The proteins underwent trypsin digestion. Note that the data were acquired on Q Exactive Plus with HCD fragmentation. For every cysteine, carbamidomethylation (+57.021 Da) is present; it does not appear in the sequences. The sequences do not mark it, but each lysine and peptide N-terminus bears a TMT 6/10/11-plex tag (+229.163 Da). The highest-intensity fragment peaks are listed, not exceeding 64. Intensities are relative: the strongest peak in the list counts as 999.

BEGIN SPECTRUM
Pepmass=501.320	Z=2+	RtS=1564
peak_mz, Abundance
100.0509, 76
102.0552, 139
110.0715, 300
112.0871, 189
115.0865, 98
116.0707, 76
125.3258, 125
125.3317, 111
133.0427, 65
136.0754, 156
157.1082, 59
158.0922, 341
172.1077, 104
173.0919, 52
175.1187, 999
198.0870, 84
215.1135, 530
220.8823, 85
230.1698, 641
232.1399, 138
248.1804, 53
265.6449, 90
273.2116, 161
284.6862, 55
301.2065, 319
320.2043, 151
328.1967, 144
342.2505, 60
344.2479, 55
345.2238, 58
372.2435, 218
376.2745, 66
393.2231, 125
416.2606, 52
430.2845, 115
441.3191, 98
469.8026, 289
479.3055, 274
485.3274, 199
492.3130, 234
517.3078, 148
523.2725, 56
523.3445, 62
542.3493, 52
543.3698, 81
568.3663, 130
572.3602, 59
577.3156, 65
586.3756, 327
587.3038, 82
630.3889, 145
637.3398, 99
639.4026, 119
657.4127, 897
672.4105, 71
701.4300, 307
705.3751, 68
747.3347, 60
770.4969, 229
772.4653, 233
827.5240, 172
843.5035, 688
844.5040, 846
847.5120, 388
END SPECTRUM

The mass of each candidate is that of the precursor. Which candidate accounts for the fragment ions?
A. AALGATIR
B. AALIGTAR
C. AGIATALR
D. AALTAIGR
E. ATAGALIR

D, which is AALTAIGR. Matched b and y fragment ions: 9 for A, 8 for B, 5 for C, 14 for D and 4 for E.

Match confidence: 99%
Peak identities: 112.09 R-17 immonium, 157.11 y1-18, 158.09 y1-17, 173.09 internal-TA, 175.12 y1, 215.11 y2-17, 230.17 intact tag, 232.14 y2, 273.21 a1, 301.21 b1, 328.20 y3-17, 344.25 a2, 345.22 y3, 372.24 b2, 416.26 y4, 485.33 b3, 492.31 precursor-18^2, 517.31 y5, 568.37 b4-18, 586.38 b4, 630.39 y6, 639.40 b5-18, 657.41 b5, 701.43 y7, 770.50 b6, 827.52 b7